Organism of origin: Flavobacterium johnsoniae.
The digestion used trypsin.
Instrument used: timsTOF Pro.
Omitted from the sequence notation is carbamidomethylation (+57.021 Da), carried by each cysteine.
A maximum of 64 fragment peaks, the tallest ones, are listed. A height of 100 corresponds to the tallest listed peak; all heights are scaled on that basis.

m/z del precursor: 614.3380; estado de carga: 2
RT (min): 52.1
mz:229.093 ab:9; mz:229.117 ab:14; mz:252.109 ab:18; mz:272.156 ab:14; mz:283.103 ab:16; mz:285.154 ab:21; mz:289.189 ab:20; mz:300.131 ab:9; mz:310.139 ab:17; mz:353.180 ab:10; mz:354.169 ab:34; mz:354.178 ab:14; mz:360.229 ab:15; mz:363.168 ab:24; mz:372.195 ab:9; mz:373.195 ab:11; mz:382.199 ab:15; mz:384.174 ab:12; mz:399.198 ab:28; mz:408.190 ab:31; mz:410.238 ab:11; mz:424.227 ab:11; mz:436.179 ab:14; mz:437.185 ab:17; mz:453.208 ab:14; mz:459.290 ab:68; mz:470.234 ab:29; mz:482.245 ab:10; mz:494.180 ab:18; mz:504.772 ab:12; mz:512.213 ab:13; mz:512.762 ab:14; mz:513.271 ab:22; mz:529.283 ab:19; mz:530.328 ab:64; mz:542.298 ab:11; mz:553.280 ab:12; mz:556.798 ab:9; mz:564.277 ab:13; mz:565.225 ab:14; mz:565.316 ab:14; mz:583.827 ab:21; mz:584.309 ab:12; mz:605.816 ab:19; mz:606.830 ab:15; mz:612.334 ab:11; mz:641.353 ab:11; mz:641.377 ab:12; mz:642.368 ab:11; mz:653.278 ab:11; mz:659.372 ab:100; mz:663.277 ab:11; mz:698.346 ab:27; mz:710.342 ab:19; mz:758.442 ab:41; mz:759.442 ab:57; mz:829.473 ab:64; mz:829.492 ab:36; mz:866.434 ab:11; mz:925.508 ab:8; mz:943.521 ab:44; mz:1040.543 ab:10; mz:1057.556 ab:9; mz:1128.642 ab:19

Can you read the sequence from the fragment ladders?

Precursor m/z 614.3380 at 2+ works out to 1226.661 Da neutral mass.

The y ions, taken from the C-terminus, build up from water plus a proton (19.018):
y(n) 289.189: +270.171 = residues not identified by this step
y(n) 360.229: +71.040 = A
y(n) 459.290: +99.061 = V
y(n) 530.328: +71.038 = A
y(n) 659.372: +129.044 = E
y(n) 758.442: +99.070 = V
y(n) 829.473: +71.031 = A
y(n) 943.521: +114.048 = N
y(n) 1057.556: +114.035 = N
Step from the last y ion to MH+: 170.11 = a gap, perhaps A + V, or G + L/I

In the b series, reading runs from the N-terminus and begins at a proton (1.007):
b(n) 285.154: +284.147 = a gap, perhaps F + H, or Q + R
b(n) 399.198: +114.044 = N
b(n) 470.234: +71.036 = A
b(n) 698.346: +228.112 = a gap, perhaps D + L/I, or E + V, or M + P

Together the steps give [170.11]NNAVEAVA[270.171], with each open stretch written as its mass.

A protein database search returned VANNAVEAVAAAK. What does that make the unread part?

The gap of 170.11 is VA, calculated 170.106.
The gap of 270.171 is AAK, calculated 270.169.
The whole peptide comes to 1226.662 Da, against 1226.661 measured.

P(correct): 99%
Ion assignments:
  289.189 y3
  360.229 y4
  459.290 y5
  530.328 y6
  659.372 y7
  758.442 y8
  829.473 y9
  943.521 y10
  1057.556 y11
  529.283 y11++
  285.154 b3
  399.198 b4
  470.234 b5
  698.346 b7
  272.156 y3-NH3
  641.353 y7-H2O
  925.508 y10-H2O
  1040.543 y11-NH3
  453.208 b5-NH3
  605.816 prec-NH3++
  229.093 internal NN
  229.117 internal VE
  300.131 internal ANN